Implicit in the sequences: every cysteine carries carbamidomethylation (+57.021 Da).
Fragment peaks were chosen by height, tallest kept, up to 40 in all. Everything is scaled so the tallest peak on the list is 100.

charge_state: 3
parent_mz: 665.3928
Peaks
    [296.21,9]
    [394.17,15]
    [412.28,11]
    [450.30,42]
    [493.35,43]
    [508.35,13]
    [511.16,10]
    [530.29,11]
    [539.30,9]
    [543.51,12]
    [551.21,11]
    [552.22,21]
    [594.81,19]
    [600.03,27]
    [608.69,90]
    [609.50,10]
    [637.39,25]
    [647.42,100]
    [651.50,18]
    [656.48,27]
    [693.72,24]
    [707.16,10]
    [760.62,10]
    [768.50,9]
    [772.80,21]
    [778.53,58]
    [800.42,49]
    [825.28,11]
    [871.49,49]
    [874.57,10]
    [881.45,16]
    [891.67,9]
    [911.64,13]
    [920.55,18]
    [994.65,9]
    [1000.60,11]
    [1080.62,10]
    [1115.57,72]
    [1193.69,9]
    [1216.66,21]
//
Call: AQK[Label:13C(6)15N(2)]PVDNITQIIGGTPVVK[Label:13C(6)15N(2)]
Est. probability: 0.98
Modified residues: a heavy SILAC label on K3 and a heavy SILAC label on K19; Molecular formula: C76[13C]12H152N20[15N]4O27; Precursor mass error: +1.2 ppm; Explained intensity: 51%; Bond coverage: 6 of 18; Species: Staphylococcus aureus; Precursor neutral mass: 1993.157 Da; Residues the ladder does not order: A1-D6, N7-Q10, I12-T15, P16-V17
What each peak is: {"y4": 450.30, "b10-H2O(2+)": 543.51, "b11-H2O(2+)": 600.03, "b11(2+) or y12-H2O(2+)": 608.69, "b6": 647.42, "b12-H2O(2+)": 656.48, "y8-H2O": 760.62, "y8": 778.53, "b17(2+)": 871.49, "b8 or y9-NH3": 874.57, "y9": 891.67, "b18-H2O(2+)": 911.64, "b18(2+)": 920.55, "b11": 1216.66}

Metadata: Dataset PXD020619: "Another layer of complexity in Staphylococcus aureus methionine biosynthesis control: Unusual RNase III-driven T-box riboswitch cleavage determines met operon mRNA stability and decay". Biological source: Staphylococcus aureus subsp. aureus str. Newman. Sample details: strain: Newman; material: cells; medium: chemically defined medium without methionine; treatment: methionine addition after methionine deprivation; dose: 10 mM methionine. The protease used was trypsin. Fragment masses are of low resolution, good to about 0.5 m/z.